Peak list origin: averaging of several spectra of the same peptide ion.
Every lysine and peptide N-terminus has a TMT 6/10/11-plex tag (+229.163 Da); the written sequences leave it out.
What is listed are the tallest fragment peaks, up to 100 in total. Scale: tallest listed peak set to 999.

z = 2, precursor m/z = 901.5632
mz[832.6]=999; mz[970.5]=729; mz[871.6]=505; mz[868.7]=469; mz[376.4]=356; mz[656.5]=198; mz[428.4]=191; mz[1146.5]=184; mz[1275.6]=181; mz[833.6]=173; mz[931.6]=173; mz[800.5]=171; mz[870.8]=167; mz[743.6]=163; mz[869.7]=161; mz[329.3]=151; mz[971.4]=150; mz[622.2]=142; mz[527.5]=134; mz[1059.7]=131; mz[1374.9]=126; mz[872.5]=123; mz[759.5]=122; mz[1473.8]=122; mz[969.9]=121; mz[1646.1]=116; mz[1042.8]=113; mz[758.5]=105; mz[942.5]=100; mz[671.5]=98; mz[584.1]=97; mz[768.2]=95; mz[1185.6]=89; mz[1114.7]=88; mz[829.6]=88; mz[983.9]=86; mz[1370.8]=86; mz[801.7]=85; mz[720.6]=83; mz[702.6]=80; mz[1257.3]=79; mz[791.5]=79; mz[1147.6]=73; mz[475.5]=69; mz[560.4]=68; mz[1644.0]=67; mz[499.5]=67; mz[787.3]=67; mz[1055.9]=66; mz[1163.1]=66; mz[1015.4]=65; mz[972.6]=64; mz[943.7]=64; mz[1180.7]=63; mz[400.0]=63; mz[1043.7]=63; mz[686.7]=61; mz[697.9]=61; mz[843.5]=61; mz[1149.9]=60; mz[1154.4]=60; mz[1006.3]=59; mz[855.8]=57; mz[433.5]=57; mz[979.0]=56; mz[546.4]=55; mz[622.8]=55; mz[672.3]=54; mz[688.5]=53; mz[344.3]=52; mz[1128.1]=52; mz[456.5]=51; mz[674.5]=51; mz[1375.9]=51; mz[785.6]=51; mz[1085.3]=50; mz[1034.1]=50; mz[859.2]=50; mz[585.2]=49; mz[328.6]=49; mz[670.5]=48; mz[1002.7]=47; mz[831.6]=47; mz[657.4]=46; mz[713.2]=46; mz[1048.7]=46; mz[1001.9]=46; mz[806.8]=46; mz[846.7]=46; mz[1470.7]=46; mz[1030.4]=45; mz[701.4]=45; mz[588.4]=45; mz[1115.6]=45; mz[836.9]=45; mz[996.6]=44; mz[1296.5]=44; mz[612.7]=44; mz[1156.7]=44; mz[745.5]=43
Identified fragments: 376.4 y1, 475.5 y2, 622.2 y3, 832.6 y5, 931.6 y6, 1002.7 y7, 1059.7 y8, 1146.5 y9, 1275.6 y10, 1374.9 y11, 1473.8 y12, 329.3 b1, 428.4 b2, 527.5 b3, 656.5 b4, 743.6 b5, 800.5 b6, 871.6 b7, 970.5 b8, 1180.7 b10, 499.5 a3, 843.5 a7, 657.4 b4 M+1, 801.7 b6 M+1, 833.6 y5 M+1, 872.5 b7 M+1, 971.4 b8 M+1, 1147.6 y9 M+1, 1375.9 y11 M+1
Rank 1: VVVESGAVPIFVK, probability 99%
Modified residues: only the fixed ones; Molecular formula: C80[13C]8H146N16[15N]2O21; Residues whose order the peaks leave open: P9-I10

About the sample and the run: The sample comes from Zea mays. Which fragmentation method? CID. MS2 resolution: low (0.5 m/z tolerance).